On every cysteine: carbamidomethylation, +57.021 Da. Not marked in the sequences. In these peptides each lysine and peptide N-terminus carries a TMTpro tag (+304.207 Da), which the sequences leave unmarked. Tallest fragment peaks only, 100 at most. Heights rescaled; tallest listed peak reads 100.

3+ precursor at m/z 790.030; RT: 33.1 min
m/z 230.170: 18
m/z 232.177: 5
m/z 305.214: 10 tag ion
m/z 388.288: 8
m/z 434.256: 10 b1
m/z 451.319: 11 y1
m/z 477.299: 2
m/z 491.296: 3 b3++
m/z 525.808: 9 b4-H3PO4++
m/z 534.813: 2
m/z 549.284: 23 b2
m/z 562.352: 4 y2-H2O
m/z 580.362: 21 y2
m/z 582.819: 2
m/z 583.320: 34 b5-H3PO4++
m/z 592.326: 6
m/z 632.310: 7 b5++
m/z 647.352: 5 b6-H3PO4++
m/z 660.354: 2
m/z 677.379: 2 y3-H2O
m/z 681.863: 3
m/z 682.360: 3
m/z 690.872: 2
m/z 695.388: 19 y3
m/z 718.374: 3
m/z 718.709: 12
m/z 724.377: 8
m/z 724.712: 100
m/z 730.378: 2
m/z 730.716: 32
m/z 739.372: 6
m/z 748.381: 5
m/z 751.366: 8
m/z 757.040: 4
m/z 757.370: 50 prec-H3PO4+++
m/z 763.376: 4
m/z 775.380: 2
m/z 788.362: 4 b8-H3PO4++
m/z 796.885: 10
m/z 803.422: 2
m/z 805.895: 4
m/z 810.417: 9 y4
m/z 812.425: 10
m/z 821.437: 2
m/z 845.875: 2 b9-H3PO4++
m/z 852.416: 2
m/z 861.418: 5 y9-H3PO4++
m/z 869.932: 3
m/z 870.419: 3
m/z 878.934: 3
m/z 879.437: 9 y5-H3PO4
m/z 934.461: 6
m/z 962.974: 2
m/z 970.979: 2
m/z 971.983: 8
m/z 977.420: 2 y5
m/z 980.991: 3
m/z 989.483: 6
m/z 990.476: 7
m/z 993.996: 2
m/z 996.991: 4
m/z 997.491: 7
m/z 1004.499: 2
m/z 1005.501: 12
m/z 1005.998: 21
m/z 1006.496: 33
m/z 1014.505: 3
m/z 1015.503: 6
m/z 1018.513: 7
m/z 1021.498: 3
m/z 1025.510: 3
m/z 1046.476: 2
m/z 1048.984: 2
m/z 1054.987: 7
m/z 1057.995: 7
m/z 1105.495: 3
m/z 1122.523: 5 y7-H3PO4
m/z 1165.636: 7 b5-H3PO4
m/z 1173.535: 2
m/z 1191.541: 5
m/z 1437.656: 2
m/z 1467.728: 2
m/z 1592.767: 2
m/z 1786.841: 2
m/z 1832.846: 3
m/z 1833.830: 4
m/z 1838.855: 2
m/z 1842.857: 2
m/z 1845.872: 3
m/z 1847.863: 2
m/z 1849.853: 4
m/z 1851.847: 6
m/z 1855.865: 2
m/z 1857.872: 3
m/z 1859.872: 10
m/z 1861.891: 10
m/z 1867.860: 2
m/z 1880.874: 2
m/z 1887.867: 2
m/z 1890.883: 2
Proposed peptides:
- EDKS[Phospho]DQS[Phospho]DDEK	0.99
Mods: phosphorylation on S4 and phosphorylation on S7 | Chemical formula: C73[13C]21H155N17[15N]6O42P2 | Organism: Homo sapiens | Measured neutral mass: 2367.068 Da | Order not fixed by the main ion series: S4-D5

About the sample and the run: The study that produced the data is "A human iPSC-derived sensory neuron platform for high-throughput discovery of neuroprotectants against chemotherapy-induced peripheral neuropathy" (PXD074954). Sample origin: Homo sapiens. Sample details: run type: fraction series; extract: Fe-NTA phosphopeptide enrichment; fraction: 9. The digesting enzyme was trypsin. The fragmentation method was HCD, and the measurements were made on Orbitrap Ascend.